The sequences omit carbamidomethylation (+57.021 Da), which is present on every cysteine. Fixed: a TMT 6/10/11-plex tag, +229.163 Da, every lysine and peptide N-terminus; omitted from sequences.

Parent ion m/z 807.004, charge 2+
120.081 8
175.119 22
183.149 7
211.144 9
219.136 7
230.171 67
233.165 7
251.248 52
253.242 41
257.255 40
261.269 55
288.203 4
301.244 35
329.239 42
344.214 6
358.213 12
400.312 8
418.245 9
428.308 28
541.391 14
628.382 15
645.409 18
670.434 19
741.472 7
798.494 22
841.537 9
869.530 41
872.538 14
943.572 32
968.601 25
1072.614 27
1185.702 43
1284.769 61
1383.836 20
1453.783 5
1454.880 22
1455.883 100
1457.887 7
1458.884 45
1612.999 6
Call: VVIEAGAVPIFIR
Confidence: 0.99
Modified residues: only the fixed ones
Molecular formula: C74[13C]4H130N17[15N]O18
Calculated mass: 1611.9915 Da
Cleavages seen: 10 of 12
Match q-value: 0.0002
Protein: Importin subunit alpha (MGAL_10B011158, A0A8B6EZB4)
Location: 159-171
Species: Mytilus galloprovincialis
Measured neutral mass: 1611.993 Da
Order taken from the database: P9-F11
What each peak is:
120.081 8 immonium F
175.119 22 y1
183.149 7 internal-PI-CO
211.144 9 internal-PI
219.136 7 n/a
230.171 67 tag ion
233.165 7 n/a
251.248 52 n/a
253.242 41 n/a
257.255 40 n/a
261.269 55 n/a
288.203 4 y2
301.244 35 a1
329.239 42 b1
344.214 6 n/a
358.213 12 internal-PIF
400.312 8 a2
418.245 9 y3-NH3
428.308 28 b2
541.391 14 b3
628.382 15 y5-NH3
645.409 18 y5
670.434 19 b4
741.472 7 b5
798.494 22 b6
841.537 9 a7
869.530 41 b7
872.538 14 y8
943.572 32 y9
968.601 25 b8
1072.614 27 y10
1185.702 43 y11
1284.769 61 y12
1383.836 20 n/a
1453.783 5 n/a
1454.880 22 n/a
1455.883 100 n/a
1457.887 7 n/a
1458.884 45 n/a
1612.999 6 precursor

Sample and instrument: Sample species: Mytilus galloprovincialis. Conditions of this sample: run type: fraction series; material: gills; mixed conditions: control, solvent control (acetone) and TDCPP 10 µg/L at 7 and 28 days; extract: high pH reversed-phase peptide fraction; fraction: fraction 7. Enzyme: trypsin. Which instrument? LTQ Orbitrap Elite.